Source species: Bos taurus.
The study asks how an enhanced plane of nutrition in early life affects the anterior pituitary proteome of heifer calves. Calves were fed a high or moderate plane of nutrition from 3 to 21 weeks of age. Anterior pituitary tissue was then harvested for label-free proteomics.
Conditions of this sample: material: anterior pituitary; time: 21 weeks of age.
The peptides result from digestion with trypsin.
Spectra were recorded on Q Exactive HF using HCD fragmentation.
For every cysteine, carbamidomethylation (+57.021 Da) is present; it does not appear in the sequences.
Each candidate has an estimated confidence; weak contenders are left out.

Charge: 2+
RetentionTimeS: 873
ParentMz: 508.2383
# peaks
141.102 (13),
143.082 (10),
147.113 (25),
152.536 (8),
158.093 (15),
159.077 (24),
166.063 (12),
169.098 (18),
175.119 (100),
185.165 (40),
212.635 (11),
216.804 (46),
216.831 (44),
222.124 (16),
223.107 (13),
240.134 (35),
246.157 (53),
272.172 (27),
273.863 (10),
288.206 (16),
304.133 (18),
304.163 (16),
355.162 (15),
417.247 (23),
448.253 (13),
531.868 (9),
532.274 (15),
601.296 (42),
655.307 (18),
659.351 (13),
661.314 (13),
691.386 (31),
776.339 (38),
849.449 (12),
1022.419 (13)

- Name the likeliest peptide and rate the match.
  1) [-17.0265]-QKDEDLER	99%

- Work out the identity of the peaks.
  175.119 is y1; 304.163 is y2; 417.247 is y3; 532.274 is y4; 661.314 is y5; 776.339 is y6; 240.134 is b2; 355.162 is b3; 158.093 is y1-NH3; 222.124 is b2-H2O; 223.107 is b2-NH3

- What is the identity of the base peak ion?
  The ion at m/z 175.119 is y1, corresponding to the last residue (R), charge 1+.

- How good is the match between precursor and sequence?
  Compared with the calculated m/z (508.2382), the error amounts to +0.2 ppm.

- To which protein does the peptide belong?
  Golgin B1 (GOLGB1, A0AAA9SMB5), residues 2128 to 2135.

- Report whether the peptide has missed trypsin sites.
  1, after K2.